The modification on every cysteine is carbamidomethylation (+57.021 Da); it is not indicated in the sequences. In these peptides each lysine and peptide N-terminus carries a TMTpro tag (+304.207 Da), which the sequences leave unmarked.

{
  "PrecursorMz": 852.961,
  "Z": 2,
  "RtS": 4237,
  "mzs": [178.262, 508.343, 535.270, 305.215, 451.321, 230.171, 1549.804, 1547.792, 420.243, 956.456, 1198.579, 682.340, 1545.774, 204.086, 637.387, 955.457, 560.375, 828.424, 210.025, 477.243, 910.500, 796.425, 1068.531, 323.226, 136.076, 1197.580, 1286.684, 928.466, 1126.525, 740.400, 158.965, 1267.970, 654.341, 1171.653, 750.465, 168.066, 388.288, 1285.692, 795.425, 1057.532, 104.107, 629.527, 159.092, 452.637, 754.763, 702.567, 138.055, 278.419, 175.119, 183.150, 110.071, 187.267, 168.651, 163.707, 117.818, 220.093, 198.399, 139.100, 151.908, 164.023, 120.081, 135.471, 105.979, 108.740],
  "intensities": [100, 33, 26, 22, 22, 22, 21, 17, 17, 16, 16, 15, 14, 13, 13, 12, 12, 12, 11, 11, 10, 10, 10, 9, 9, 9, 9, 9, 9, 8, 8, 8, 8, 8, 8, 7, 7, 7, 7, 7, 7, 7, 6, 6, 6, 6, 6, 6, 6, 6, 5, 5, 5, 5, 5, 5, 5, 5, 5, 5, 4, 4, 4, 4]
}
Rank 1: DDFLCLEGK (0.99)
Modified residues: only the fixed ones
Molecular formula: C63[13C]14H123N13[15N]4O23S
Calculated mass: 1703.9050 Da
Matched intensity: 31%
Source protein: Plasma membrane calcium-transporting ATPase 4 (Atp2b4, Q6Q477)
Location: 718-726
Species: Mus musculus
Observed mass: 1703.907 Da
Order not shown by the fragments: none
Fragment matches: {"immonium F": 120.08, "tag ion": 305.22, "b1+": 420.24, "y1+": 451.32, "y2+": 508.34, "b2+": 535.27, "y3+": 637.39, "a3+": 654.34, "b3+": 682.34, "y4+": 750.47, "b4+": 795.43, "y5+": 910.50, "b5+": 955.46, "b6+": 1068.53, "b7+": 1197.58, "y8+": 1285.69}

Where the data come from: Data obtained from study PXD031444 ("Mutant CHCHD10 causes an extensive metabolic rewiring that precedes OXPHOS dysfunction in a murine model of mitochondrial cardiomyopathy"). Species sampled: Mus musculus. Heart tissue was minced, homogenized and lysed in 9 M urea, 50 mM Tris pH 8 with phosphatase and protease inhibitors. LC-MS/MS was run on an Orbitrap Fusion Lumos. The sample: material: heart. The enzyme used for digestion was trypsin. Mass spectrometer: Orbitrap Fusion Lumos. Fragmentation method: HCD.